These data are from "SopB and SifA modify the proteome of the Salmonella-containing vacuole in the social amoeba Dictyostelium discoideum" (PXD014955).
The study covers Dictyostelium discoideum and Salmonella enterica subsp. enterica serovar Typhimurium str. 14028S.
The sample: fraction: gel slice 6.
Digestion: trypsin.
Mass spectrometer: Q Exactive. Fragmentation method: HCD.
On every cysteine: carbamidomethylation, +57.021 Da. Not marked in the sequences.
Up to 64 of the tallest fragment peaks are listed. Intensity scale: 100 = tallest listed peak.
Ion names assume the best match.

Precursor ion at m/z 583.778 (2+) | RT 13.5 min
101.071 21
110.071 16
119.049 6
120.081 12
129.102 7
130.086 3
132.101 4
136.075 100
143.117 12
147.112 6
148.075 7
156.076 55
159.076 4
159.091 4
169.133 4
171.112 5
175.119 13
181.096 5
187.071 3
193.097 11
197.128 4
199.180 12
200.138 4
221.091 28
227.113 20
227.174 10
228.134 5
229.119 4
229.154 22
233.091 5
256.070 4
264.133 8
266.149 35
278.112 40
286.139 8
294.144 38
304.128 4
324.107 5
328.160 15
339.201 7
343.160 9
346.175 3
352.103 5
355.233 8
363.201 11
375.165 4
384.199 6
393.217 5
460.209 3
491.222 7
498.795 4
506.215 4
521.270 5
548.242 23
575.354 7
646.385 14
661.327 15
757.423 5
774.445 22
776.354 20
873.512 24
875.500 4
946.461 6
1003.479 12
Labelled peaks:
immonium H: 110.071
immonium Y: 136.075
GL-CO internal: 143.117
y1: 156.076
GL internal: 171.112
a2: 193.097
b2: 221.091
y2: 227.113
GGL internal: 228.134
LD internal: 229.119
b3: 278.112
GLD internal: 286.139
y3: 328.160
GGLD internal: 343.160
y4: 491.222
y5: 548.242
y6: 661.327
y7: 776.354
y9: 946.461
y10: 1003.479
Leading candidate: YGGLDLGYTAH
Reliability: secure, 99%
Also possible: none
Modifications: none | Formula: C53H75N13O17 | Theoretical neutral mass: 1165.5404 Da | Matched intensity: 51% | Backbone bonds with an ion: 10 of 10 | From protein: Isovaleryl-CoA dehydrogenase, mitochondrial (ivdA, Q54W88) | Organism: Dictyostelium discoideum | Peptide ends: one end was not made by the enzyme